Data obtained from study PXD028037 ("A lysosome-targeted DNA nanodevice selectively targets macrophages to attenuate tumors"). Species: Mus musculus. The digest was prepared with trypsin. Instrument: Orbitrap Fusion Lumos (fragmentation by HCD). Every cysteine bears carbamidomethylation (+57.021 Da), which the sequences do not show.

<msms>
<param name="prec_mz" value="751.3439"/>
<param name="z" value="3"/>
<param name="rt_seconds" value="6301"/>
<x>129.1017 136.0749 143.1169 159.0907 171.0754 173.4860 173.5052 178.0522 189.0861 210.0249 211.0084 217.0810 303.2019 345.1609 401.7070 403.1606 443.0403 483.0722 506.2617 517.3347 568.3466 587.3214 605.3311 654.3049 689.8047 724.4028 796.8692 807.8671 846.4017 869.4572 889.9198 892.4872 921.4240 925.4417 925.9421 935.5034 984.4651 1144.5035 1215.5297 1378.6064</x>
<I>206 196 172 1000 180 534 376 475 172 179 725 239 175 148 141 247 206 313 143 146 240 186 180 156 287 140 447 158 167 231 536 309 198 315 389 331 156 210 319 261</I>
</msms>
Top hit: TDWASVTLYACDSKSEYQK
Assignment confidence: near certain
PTMs: only the fixed ones | Elemental formula: C98H146N24O35S | Calculated mass: 2251.0103 Da | Precursor error: -0.2 ppm | Backbone bonds with an ion: 10 of 18 | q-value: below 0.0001 | Taxon: Mus musculus | Measured neutral mass: 2251.010 Da
Peak annotations: {"y(1)-H2O+": 129.10, "imm. Y": 136.07, "imm. W": 159.09, "a(2)+": 189.09, "b(2)+": 217.08, "b(3)+": 403.16, "y(5)+": 654.30, "y(11)++": 689.80, "y(13)++": 796.87, "y(14)++": 846.40, "y(15)++": 889.92, "y(16)++": 925.44, "y(16)++ isotope": 925.94, "y(8)+": 984.47, "y(9)+": 1144.50, "y(10)+": 1215.53, "y(11)+": 1378.61}